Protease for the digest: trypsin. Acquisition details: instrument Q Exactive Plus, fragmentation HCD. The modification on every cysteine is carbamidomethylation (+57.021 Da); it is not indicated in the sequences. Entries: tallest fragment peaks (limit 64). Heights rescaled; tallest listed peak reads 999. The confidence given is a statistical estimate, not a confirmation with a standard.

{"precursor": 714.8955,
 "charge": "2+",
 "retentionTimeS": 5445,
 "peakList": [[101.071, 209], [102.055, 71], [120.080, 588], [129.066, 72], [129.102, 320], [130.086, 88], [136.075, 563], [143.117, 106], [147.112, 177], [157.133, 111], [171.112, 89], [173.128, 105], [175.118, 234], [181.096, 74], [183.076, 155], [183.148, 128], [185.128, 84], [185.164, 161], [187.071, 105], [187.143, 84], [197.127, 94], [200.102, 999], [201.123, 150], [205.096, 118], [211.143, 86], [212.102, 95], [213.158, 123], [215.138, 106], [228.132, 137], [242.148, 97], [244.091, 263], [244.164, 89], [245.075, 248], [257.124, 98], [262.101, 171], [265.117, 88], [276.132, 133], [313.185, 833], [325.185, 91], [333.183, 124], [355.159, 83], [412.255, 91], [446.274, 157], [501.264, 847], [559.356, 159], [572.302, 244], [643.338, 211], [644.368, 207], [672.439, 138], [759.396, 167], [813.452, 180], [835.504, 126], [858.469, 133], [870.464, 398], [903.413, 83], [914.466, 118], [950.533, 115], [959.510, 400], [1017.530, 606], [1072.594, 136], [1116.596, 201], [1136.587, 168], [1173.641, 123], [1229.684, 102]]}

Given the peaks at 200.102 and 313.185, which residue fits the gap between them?
The gap is 113.083, which matches leucine or isoleucine (L/I), residue mass 113.084.

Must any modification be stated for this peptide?
None to report.

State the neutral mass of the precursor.
1427.776 Da [(m/z − 1.00728) × 2].

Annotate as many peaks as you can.
- immonium Q, 101.071
- immonium E, 102.055
- immonium F, 120.080
- internal-AG, 129.066
- y1-H2O+, 129.102
- y1-NH3+, 130.086
- internal-GI-CO, 143.117
- y1+, 147.112
- internal-IA-CO, 157.133
- internal-GI, 171.112
- b2-NH3+, 183.076
- internal-IA, 185.128
- internal-LV-CO, 185.164
- internal-GE, 187.071
- b2+, 200.102
- internal-FG, 205.096
- internal-LV, 213.158
- internal-GGI, 228.132
- internal-QL, 242.148
- b3+, 313.185
- internal-PAGE, 355.159
- b4+, 412.255
- y5+, 501.264
- y6+, 572.302
- y7+, 643.338
- y10+, 870.464
- y11+, 1017.530
- y12+, 1116.596
- y13+, 1229.684

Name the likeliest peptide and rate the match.
AQLVFGGIAAPAGEK
Chance of being right: 0.99

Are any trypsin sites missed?
Count: 0.

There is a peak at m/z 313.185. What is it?
The peak at m/z 313.185 is b3+: the first 3 residues (AQL), charge 1+.